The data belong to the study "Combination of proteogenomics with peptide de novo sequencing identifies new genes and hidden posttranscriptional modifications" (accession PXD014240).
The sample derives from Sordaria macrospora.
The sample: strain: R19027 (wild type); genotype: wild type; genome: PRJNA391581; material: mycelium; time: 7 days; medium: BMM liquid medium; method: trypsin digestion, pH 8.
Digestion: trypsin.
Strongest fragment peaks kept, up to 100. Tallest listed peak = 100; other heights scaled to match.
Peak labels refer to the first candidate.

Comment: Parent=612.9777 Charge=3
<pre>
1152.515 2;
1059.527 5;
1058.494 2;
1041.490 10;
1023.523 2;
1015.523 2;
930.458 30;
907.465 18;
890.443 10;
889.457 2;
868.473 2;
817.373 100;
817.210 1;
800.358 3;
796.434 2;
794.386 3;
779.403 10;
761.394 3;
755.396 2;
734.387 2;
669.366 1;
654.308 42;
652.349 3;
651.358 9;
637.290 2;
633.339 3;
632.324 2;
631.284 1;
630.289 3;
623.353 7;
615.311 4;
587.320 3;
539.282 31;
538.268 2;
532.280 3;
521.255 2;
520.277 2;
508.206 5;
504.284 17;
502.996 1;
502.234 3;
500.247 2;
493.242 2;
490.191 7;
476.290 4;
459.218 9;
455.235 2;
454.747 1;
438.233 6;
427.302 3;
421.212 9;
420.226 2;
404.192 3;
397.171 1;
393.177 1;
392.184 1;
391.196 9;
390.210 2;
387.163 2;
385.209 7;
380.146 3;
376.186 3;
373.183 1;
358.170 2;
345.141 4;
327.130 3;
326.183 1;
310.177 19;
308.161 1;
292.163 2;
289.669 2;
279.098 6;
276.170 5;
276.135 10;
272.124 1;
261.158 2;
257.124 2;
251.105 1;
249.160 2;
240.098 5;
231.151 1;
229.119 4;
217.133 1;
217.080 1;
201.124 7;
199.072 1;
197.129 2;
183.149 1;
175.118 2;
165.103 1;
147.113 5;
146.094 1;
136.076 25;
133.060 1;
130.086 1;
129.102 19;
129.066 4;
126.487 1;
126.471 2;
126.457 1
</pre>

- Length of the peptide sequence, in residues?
  Peptide length = 14 residues.

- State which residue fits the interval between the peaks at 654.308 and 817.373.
  That is a gap of 163.065, so it matches tyrosine (Y) (residue mass 163.063).

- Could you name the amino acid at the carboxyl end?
  K, that is, lysine.

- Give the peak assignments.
  147.113 [y1] | 310.177 [y2] | 438.233 [y3] | 539.282 [y4] | 654.308 [y5] | 817.373 [y6] | 930.458 [y7] | 276.170 [b2] | 391.196 [b3] | 504.284 [b4] | 651.358 [b5] | 326.183 [b5++] | 779.403 [b6] | 390.210 [b6++] | 907.465 [b7] | 129.102 [y1-H2O] | 130.086 [y1-NH3] | 292.163 [y2-H2O] | 420.226 [y3-H2O] | 421.212 [y3-NH3] | 637.290 [y5-NH3] | 800.358 [y6-NH3] | 1041.490 [y8-NH3] | 521.255 [y8-NH3++] | 373.183 [b3-H2O] | 633.339 [b5-H2O] | 761.394 [b6-H2O] | 889.457 [b7-H2O] | 890.443 [b7-NH3] | 476.290 [a4] | 623.353 [a5] | 199.072 [int(DT-H2O)] | 201.124 [int(DI-CO)] | 217.080 [int(DT)] | 229.119 [int(DI)] | 251.105 [int(YD-CO)] | 257.124 [int(QQ)] | 261.158 [int(IF)] | 276.135 [int(FQ)] | 279.098 [int(YD)] | 327.130 [int(DTQ-H2O)] | 345.141 [int(DTQ)] | 376.186 [int(DIF)] | 380.146 [int(YDT)] | 392.184 [int(IYD)] | 393.177 [int(TQY)] | 404.192 [int(FQQ)] | 508.206 [int(YDTQ)] | 136.076 [imm. Y]

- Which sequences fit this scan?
  FKDIFQQIYDTQYK [99%]

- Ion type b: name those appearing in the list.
  b2, b3, b4, b5, b6 and b7.

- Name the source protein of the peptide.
  Isocitrate dehydrogenase [NADP] (SMACR_06282, A0A8S8ZWI8), residues 274 to 287.

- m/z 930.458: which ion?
  The peak at m/z 930.458 is y7: the last 7 residues (IYDTQYK), charge 1+.